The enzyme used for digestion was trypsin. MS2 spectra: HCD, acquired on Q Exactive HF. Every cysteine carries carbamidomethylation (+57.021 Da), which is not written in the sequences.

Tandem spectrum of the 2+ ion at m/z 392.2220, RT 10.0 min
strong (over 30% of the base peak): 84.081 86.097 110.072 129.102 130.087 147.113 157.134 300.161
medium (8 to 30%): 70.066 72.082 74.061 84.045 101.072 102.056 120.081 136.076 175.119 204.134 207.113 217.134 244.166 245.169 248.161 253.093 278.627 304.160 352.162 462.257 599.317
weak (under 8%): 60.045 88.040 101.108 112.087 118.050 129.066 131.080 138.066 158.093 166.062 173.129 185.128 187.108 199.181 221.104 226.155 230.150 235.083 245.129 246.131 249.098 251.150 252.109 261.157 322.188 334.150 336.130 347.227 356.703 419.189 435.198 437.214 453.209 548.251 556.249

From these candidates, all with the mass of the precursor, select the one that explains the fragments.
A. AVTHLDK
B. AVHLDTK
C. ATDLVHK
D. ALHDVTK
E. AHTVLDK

Choice D (ALHDVTK).

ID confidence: 99%
Matched peaks: 72.082 [V immonium], 74.061 [T immonium], 84.081 [K-NH3 immonium], 86.097 [L/I immonium], 88.040 [D immonium], 101.108 [K immonium], 110.072 [H immonium], 129.102 [y1-H2O], 130.087 [y1-NH3], 147.113 [y1], 157.134 [a2], 185.128 [b2], 230.150 [y2-H2O], 248.161 [y2], 251.150 [int(LH)], 253.093 [int(HD)], 300.161 [y5(2+)], 322.188 [b3], 347.227 [y3], 352.162 [int(HDV)], 356.703 [y6(2+)], 437.214 [b4], 453.209 [int(HDVT)], 462.257 [y4], 599.317 [y5]